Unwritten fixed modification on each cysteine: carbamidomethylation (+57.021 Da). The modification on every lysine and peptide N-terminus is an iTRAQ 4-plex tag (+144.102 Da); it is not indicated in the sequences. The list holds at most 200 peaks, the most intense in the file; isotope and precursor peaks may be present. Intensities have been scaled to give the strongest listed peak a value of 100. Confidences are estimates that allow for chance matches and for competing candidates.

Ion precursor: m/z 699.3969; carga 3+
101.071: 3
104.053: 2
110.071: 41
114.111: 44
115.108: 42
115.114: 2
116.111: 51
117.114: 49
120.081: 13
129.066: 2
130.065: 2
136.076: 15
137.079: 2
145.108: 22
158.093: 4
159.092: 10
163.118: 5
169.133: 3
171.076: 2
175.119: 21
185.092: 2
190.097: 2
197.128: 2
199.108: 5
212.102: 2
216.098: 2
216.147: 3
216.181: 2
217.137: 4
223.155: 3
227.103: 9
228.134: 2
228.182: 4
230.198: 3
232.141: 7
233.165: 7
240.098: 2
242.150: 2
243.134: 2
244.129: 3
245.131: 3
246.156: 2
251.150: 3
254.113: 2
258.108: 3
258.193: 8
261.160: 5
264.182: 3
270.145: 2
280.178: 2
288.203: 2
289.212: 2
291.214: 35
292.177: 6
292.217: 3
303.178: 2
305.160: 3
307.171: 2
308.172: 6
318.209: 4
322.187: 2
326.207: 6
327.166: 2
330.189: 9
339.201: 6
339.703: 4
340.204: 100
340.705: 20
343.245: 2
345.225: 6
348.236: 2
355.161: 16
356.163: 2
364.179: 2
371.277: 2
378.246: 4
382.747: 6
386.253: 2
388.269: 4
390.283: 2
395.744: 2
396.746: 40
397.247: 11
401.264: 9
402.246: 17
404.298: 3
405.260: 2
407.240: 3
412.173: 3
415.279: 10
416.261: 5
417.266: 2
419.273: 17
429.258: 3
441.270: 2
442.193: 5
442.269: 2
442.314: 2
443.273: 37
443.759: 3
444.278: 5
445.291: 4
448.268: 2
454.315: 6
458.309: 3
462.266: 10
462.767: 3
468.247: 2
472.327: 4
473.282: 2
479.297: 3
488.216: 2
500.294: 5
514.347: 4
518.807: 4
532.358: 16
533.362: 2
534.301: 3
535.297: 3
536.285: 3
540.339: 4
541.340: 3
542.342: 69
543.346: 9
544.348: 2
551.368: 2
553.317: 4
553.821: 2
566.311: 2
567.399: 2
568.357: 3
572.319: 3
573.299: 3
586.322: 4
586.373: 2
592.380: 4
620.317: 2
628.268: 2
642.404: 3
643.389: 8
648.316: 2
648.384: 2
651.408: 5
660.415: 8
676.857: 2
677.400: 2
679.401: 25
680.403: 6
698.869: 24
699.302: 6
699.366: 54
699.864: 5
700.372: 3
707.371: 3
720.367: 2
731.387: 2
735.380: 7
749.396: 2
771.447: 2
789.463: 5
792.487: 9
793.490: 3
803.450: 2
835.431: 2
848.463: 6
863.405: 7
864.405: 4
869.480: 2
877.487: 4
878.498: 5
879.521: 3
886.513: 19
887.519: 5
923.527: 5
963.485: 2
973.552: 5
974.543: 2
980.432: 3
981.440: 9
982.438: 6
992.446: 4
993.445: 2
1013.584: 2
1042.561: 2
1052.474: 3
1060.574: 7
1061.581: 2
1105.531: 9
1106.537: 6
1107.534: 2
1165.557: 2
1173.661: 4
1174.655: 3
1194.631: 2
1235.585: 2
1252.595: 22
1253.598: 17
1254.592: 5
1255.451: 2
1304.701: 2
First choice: ANIVHLMLSSPEQIQK
Match probability: 0.99
Mods: only the fixed ones; Elemental formula: C87[13C]6H158N24[15N]2O26S; Calculated monoisotopic mass: 2095.1703 Da; Matched intensity: 61%; Cleavages seen: 15 of 15; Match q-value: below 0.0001; From protein: Exportin-2 (Cse1l, Q9ERK4); Protein's organism: Mus musculus; Neutral mass: 2095.169 Da
Peak identities: 291.214 y(1); 419.273 y(2); 532.358 y(3); 660.415 y(4); 789.463 y(5); 886.513 y(6); 443.759 y(6)++; 973.552 y(7); 1060.574 y(8); 1173.661 y(9); 1304.701 y(10); 216.147 b(1); 330.189 b(2); 443.273 b(3); 542.342 b(4); 679.401 b(5); 340.204 b(5)++; 792.487 b(6); 396.746 b(6)++; 923.527 b(7); 462.266 b(7)++; 518.807 b(8)++; 401.264 y(2)-H2O; 402.246 y(2)-NH3; 514.347 y(3)-H2O; 642.404 y(4)-H2O; 643.389 y(4)-NH3; 771.447 y(5)-H2O; 869.480 y(6)-NH3; 1042.561 y(8)-H2O; 553.317 b(9)-H2O++; 415.279 a(3); 651.408 a(5); 185.092 internal-SP; 199.108 internal-PE-CO; 217.137 internal-LM-CO; 223.155 internal-HL-CO; 227.103 internal-PE; 228.134 internal-NI; 240.098 internal-EQ-H2O; 242.150 internal-QI; 245.131 internal-LM; 251.150 internal-HL; 258.108 internal-EQ; 355.161 internal-PEQ; 442.193 internal-SPEQ; 468.247 internal-PEQI; 101.071 immonium Q; 104.053 immonium M; 110.071 immonium H; 145.108 whole tag; 114.111 tag reporter; 115.108 tag reporter; 115.114 tag reporter; 116.111 tag reporter; 117.114 tag reporter; 292.217 y(1) isotope; 340.705 b(5)++ isotope; 356.163 internal-PEQ isotope; 397.247 b(6)++ isotope; 444.278 b(3) isotope; 462.767 b(7)++ isotope; 533.362 y(3) isotope; 543.346 b(4) isotope; 544.348 b(4) 2nd isotope; 553.821 b(9)-H2O++ isotope; 680.403 b(5) isotope; 793.490 b(6) isotope; 887.519 y(6) isotope; 1061.581 y(8) isotope; 1174.655 y(9) isotope

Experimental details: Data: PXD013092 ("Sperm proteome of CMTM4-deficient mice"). The sample is from Mus musculus. Protease: trypsin. The instrument used was Q Exactive.